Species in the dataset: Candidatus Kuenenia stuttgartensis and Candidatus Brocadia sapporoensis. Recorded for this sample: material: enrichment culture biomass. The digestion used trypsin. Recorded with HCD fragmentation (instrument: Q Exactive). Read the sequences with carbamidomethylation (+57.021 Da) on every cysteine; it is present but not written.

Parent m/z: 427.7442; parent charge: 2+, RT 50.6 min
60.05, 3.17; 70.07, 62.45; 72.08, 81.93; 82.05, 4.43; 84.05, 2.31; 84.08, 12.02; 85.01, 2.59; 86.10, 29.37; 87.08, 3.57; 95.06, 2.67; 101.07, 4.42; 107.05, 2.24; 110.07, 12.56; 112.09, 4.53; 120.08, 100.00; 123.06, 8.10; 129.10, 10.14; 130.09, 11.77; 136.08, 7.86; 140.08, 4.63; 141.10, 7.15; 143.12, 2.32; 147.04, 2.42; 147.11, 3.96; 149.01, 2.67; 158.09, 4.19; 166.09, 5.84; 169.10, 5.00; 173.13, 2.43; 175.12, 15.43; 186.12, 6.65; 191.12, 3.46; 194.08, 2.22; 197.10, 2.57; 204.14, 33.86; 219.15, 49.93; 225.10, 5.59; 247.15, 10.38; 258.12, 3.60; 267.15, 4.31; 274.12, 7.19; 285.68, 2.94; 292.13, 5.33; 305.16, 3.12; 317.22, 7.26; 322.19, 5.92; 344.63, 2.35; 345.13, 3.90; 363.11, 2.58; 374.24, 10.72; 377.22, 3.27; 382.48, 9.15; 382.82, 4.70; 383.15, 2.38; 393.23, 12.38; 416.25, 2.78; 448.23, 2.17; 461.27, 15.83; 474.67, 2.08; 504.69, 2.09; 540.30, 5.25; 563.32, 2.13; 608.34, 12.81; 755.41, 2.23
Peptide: VFFDKAK
Probability: 85%
Not ruled out: none of these (15%)
Formula: C42H63N9O10 | Cleavages seen: 4 of 6 | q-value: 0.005 | Source protein: Phosphoribosylformylglycinamidine cyclo-ligase (purM, A0A1V6LZV8) | Position in protein: 205-211 | Measured neutral mass: 853.474 Da
Assignments:
mz,ion
120.08,F immonium
72.08,V immonium
219.15,a2
461.27,y4
608.34,y5
84.08,K-NH3 immonium
130.09,y1-NH3
247.15,b2
129.10,y1-H2O
147.11,y1
755.41,y6